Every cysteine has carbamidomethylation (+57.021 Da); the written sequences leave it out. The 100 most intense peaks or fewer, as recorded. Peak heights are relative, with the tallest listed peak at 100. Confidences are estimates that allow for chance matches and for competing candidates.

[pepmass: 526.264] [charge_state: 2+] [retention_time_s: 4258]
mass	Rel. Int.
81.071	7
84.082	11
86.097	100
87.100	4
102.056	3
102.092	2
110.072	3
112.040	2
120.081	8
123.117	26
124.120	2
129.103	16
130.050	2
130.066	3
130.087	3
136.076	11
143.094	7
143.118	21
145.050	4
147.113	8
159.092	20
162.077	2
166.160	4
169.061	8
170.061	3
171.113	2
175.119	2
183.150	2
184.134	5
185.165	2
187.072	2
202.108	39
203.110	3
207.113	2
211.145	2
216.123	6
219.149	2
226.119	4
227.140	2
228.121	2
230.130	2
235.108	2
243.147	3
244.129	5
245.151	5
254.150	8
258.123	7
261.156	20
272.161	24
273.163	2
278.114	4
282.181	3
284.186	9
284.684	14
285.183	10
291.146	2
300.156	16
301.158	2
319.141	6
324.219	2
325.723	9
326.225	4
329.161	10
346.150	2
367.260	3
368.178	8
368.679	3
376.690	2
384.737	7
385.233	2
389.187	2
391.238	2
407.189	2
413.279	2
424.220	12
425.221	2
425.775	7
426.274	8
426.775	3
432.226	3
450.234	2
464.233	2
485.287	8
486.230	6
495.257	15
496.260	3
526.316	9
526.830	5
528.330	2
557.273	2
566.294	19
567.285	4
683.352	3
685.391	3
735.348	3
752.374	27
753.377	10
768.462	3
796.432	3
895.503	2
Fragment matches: 147.113: y1; 261.156: y2; 424.220: y3; 495.257: y4; 566.294: y5; 752.374: y6; 376.690: y6^2+; 130.050: b1; 187.072: b2; 300.156: b3; 557.273: b5; 129.103: y1-H2O; 130.087: y1-NH3; 243.147: y2-H2O; 244.129: y2-NH3; 407.189: y3-NH3; 735.348: y6-NH3; 368.178: y6-NH3^2+; 169.061: b2-H2O; 102.056: a1; 272.161: a3; 143.118: GI-CO internal; 171.113: GI internal; 207.113: AY-CO internal; 230.130: WA-CO internal; 235.108: AY internal; 258.123: WA internal; 278.114: YN internal; 329.161: WAA internal; 84.082: Imm-K-NH3; 86.097: Imm-L/I; 136.076: Imm-Y; 159.092: Imm-W; 87.100: Imm-L/I isotope; 273.163: a3 isotope; 301.158: b3 isotope; 368.679: y6-NH3^2+ isotope; 425.221: y3 isotope; 496.260: y4 isotope; 753.377: y6 isotope
Possible identities:
#1 (ac)-SGIWAAYNK (prob. 0.99)
PTMs: acetylation on the N-terminus; Formula: C49H70N12O14; Source protein: Peroxisomal membrane protein-related (Esi_0165_0039, D8LGB2); Protein's organism: Ectocarpus siliculosus

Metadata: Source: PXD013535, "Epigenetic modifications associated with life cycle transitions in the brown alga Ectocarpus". Sample origin: Ectocarpus siliculosus. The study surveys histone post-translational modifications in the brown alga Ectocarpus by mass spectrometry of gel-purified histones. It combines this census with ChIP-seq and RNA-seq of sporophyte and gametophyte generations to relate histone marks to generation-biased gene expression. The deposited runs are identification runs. Experimental condition: strain: Ec32; material: histones from isolated nuclei; extract: acid-extracted histones, SDS-PAGE gel band, protease digest. Proteins were proteolysed with trypsin. The spectra come from Q Exactive HF-X, and fragmentation was by HCD.